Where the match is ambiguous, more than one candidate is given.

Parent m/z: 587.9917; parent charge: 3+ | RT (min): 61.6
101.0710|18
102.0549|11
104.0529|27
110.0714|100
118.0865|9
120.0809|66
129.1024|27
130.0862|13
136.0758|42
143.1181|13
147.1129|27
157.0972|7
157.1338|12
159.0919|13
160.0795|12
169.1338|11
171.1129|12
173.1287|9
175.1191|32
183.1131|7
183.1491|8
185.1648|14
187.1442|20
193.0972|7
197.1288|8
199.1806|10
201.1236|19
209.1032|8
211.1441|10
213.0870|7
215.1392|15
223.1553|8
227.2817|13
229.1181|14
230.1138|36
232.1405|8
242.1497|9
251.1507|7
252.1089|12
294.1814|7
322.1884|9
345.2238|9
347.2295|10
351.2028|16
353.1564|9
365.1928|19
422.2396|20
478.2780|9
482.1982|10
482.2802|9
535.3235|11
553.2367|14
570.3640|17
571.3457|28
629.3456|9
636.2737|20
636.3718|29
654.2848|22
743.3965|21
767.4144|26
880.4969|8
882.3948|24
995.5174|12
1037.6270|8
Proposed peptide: [Carbamyl]-LAHILSGANVNFHGLR
Estimated confidence: 70%
Explained peaks:
110.0714 → immonium H
120.0809 → immonium F
129.1024 → a1+
157.0972 → b1+
175.1191 → y1+
322.1884 → AHI internal
345.2238 → y3+
365.1928 → b3+
478.2780 → b4+
482.2802 → y4+
629.3456 → y5+
743.3965 → y6+

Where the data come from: Proteins were subjected to digestion with trypsin. For these spectra the fragmentation method was HCD.